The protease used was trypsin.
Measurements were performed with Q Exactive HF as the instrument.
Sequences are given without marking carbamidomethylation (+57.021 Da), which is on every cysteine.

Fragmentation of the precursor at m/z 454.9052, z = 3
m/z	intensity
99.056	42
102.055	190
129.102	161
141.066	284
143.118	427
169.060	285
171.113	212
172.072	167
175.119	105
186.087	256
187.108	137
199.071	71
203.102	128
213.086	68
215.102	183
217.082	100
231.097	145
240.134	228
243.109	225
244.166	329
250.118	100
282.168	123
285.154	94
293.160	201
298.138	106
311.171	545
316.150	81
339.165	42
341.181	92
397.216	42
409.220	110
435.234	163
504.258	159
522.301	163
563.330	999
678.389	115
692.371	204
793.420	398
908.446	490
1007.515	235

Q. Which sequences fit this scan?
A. ANGIVDTEPYRK, 0.99

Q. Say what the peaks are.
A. 563.330: y4; 908.446: y7; 143.118: internal GI-CO; 793.420: y6; 169.060: b2-NH3; 186.087: b2; 1007.515: y8; 243.109: b3; 171.113: internal GI; 692.371: y5; 102.055: imm(E); 215.102: internal VD; 172.072: internal NG; 129.102: y1-H2O; 504.258: y8++; 231.097: internal TE; 187.108: internal VD-CO; 203.102: internal TE-CO; 282.168: y4++; 298.138: internal VDT-H2O; 217.082: internal DT; 285.154: internal NGI; 316.150: internal VDT; 199.071: internal DT-H2O; 213.086: internal TE-H2O; 339.165: b4-NH3; 397.216: y6++

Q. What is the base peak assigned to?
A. What appears at m/z 563.330 is y4, namely the last 4 residues (PYRK), charge 1+.